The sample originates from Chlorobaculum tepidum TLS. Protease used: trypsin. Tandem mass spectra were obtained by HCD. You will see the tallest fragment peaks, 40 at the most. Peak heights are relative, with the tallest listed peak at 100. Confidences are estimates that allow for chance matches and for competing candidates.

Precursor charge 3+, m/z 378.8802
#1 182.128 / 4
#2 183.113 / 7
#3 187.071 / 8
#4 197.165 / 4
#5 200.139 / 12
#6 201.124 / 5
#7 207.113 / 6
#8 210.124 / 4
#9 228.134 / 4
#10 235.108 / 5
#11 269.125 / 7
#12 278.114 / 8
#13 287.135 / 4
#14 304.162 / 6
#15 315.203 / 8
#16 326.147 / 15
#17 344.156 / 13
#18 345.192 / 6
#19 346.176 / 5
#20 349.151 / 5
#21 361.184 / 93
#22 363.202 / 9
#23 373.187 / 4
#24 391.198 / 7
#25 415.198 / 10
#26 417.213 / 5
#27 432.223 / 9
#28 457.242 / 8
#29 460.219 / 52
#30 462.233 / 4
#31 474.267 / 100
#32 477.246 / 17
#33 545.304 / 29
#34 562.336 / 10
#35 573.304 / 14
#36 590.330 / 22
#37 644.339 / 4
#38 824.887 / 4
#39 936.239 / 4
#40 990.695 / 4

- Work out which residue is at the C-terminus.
  Arginine, i.e. R.

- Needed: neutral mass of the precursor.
  The value is 1133.619 Da, the product of (m/z − 1.00728) and 3.

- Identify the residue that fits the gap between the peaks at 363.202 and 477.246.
  Spacing 114.044 -> asparagine (N), residue mass 114.043.

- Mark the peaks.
  474.27: y4, 361.18: y3, 460.22: b4-NH3, 545.30: y5, 590.33: b5, 477.25: b4, 573.30: b5-NH3, 344.16: y3-NH3, 200.14: b2, 562.34: a5, 363.20: b3, 457.24: y4-NH3, 278.11: internal YN, 187.07: internal GE, 391.20: internal YNL, 183.11: b2-NH3, 345.19: b3-H2O, 207.11: internal AY-CO, 304.16: y2, 346.18: b3-NH3, 349.15: internal AYN, 235.11: internal AY, 228.13: internal NL, 462.23: internal AYNL, 287.14: y2-NH3, 182.13: b2-H2O, 644.34: b6-NH3

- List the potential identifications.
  {"KAYNLAIGER": "confident"}

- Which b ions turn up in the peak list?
  b2, b3, b4 and b5.

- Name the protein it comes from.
  Cell shape-determining protein MreB (mreB-1, Q8KEY5), residues 197 to 206.

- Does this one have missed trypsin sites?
  1, namely after K1.

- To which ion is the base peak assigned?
  That peak, m/z 474.267, is y4: the last 4 residues (IGER), charge 1+.